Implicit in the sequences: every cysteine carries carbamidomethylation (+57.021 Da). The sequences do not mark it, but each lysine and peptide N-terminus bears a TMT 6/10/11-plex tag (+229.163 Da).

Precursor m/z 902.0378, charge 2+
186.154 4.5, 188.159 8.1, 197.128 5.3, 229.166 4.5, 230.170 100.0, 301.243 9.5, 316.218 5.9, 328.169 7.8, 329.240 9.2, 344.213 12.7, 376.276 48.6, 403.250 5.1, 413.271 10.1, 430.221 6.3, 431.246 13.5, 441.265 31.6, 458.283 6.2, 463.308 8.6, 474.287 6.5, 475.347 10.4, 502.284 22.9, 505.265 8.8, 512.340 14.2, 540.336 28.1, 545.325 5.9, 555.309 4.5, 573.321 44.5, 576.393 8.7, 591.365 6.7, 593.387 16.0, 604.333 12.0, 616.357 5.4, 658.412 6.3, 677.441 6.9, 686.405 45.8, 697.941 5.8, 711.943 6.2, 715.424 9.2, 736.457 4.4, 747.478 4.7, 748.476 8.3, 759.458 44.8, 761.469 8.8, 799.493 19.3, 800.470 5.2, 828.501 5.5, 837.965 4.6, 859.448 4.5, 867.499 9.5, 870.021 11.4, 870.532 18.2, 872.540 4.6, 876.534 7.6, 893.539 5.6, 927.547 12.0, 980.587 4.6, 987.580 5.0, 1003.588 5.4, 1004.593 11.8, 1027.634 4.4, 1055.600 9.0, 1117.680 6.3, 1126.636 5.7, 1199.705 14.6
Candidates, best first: {"NSAALIQQATTVK": 0.99}
Mods: only the fixed ones; Calculated monoisotopic mass: 1802.0667 Da; Precursor error: -3.2 ppm; Intensity explained: 52%; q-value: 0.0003; Order taken from the database: none
Assignments:
- 230.170: whole tag
- 316.218: a1
- 344.213: b1
- 376.276: y1
- 403.250: a2
- 431.246: b2
- 474.287: a3
- 475.347: y2
- 502.284: b3
- 545.325: a4
- 555.309: b4-18
- 573.321: b4
- 576.393: y3
- 658.412: a5
- 677.441: y4
- 686.405: b5
- 748.476: y5
- 799.493: b6
- 876.534: y6
- 927.547: b7
- 1004.593: y7
- 1055.600: b8
- 1117.680: y8
- 1126.636: b9

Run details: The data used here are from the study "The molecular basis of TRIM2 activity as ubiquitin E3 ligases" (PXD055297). Species listed for the study: Homo sapiens and Mus musculus. Experimental condition: method: TMT isobaric labelling, high pH reversed-phase fractionation, nanoLC-MS/MS DDA; fraction: fraction 3. Digested with trypsin. Fragment ions were generated by HCD.